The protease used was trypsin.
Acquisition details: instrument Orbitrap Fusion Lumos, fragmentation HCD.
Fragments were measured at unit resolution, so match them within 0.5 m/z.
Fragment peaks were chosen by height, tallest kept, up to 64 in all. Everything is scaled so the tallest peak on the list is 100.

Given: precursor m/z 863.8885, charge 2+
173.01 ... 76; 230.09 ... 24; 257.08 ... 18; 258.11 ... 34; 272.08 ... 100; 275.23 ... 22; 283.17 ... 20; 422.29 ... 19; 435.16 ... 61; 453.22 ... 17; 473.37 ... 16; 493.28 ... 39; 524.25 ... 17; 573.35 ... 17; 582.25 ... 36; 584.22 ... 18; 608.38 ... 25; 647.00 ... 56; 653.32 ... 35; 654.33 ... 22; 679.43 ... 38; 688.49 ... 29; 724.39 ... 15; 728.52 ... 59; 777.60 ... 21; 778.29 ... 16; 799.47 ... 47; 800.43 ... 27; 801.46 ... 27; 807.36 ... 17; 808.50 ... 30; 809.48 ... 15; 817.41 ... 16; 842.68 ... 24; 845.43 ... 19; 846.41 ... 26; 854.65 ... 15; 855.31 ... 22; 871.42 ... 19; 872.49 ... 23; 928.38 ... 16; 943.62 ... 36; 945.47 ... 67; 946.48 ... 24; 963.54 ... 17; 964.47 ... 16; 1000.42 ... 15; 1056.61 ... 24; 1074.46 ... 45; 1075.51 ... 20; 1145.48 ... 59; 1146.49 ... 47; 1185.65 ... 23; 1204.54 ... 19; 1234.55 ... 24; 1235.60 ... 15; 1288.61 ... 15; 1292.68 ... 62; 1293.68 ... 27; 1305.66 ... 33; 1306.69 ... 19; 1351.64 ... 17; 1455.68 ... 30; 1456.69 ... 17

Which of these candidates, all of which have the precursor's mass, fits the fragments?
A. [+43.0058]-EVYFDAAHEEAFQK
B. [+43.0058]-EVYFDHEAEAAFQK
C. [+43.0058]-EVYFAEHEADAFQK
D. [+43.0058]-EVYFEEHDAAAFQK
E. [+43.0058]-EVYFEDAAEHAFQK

Answer: C
Totals of matched b and y ions: 17 for A, 18 for B, 24 for C, 17 for D and 17 for E.

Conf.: 0.90
Peak identities:
m/z 173.01: b_1
m/z 257.08: y_2-H2O
m/z 258.11: y_2-NH3
m/z 272.08: b_2
m/z 275.23: y_2
m/z 422.29: y_3
m/z 435.16: b_3
m/z 473.37: y_8^2
m/z 493.28: y_4
m/z 573.35: y_10^2
m/z 582.25: b_4
m/z 608.38: y_5
m/z 647.00: y_11^2
m/z 653.32: b_5
m/z 679.43: y_6
m/z 728.52: y_12^2
m/z 808.50: y_7
m/z 809.48: y_7 iso1
m/z 928.38: y_8-NH3
m/z 945.47: y_8
m/z 946.48: y_8 iso1
m/z 1074.46: y_9
m/z 1075.51: y_9 iso1
m/z 1145.48: y_10
m/z 1146.49: y_10 iso1
m/z 1234.55: b_10
m/z 1235.60: b_10 iso1
m/z 1292.68: y_11
m/z 1293.68: y_11 iso1
m/z 1305.66: b_11
m/z 1306.69: b_11 iso1
m/z 1455.68: y_12
m/z 1456.69: y_12 iso1